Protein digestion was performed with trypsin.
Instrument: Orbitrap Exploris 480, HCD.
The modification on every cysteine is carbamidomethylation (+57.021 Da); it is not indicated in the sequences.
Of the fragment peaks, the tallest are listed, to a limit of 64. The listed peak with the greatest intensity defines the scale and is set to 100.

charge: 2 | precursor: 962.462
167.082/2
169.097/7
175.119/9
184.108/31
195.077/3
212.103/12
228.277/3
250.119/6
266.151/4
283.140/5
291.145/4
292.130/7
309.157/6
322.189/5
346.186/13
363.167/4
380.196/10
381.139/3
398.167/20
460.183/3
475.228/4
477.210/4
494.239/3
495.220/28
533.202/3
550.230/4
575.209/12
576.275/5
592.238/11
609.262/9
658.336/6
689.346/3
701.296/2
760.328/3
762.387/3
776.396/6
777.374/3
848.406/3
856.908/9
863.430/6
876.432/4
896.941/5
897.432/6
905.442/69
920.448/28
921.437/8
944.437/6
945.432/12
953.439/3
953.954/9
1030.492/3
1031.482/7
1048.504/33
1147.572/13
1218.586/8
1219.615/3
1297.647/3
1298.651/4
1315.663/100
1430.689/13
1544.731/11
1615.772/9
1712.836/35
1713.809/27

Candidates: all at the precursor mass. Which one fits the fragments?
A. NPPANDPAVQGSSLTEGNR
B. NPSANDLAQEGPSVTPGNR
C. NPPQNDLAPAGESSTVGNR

Candidate A: NPPANDPAVQGSSLTEGNR. How many b and y ions match? 24 for A, 6 for B and 8 for C.

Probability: 0.99
Explained peaks: int. PA (169.097); y1 (175.119); a2 (184.108); b2-NH3 (195.077); b2 (212.103); int. PPA (266.151); int. PAN (283.140); b3-H2O (291.145); b3-NH3 (292.130); b3 (309.157); y3 (346.186); b4-NH3 (363.167); b4 (380.196); int. PAND (398.167); y4 (475.228); b5-NH3 (477.210); b5 (494.239); int. PPAND (495.220); y5 (576.275); b6-NH3 (592.238); b6 (609.262); y13 2+ (658.336); y6 (689.346); b8-NH3 (760.328); y7 (776.396); y17-NH3 2+ (848.406); y17 2+ (856.908); y8 (863.430); b9 (876.432); y18-NH3 2+ (896.941); y18 2+ (905.442); y9 (920.448); precursor-H2O 2+ (953.439); precursor-NH3 2+ (953.954); y10-H2O (1030.492); y10-NH3 (1031.482); y10 (1048.504); y11 (1147.572); y13-H2O (1297.647); y13-NH3 (1298.651); y13 (1315.663); y14 (1430.689); y15 (1544.731); y16 (1615.772); y17 (1712.836)